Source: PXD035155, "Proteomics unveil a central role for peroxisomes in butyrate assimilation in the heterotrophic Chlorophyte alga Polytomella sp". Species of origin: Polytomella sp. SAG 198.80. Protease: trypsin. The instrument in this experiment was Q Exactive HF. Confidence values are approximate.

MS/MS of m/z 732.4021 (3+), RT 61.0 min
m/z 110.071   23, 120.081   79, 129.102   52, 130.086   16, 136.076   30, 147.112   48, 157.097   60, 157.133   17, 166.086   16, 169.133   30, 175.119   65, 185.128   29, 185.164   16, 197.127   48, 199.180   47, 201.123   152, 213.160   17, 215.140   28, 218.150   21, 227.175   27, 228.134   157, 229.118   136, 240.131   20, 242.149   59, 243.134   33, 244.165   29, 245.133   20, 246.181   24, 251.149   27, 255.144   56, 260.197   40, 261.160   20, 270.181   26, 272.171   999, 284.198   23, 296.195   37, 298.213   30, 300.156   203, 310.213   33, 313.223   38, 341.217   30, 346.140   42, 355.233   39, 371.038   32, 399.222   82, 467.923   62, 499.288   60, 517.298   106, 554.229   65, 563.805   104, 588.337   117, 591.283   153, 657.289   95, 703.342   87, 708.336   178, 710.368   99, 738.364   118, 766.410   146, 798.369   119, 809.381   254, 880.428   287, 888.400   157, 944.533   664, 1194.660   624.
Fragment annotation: immonium H = 110.071, a2 = 129.102, y1-NH3 = 130.086, y1 = 147.112, b2 = 157.097, b3 = 228.134, int GAL = 242.149, y2 = 260.197, int GLV = 270.181, int LVA = 284.198, int ALL = 298.213, int GEL = 300.156, a4 = 313.223, b4 = 341.217, int MVD = 346.140, int GALL = 355.233, y5-H2O = 499.288, y5 = 517.298, y6 = 588.337, y10 = 944.533
Leading candidate: VGALLMVDMAHISGLVAAGELK 0.90
Chemical formula: C97H167N25O28S2
Bonds covered: 8 of 21
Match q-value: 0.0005
Residues whose order the peaks leave open: V1-G2, L5-I12, S13-V16, A18-E20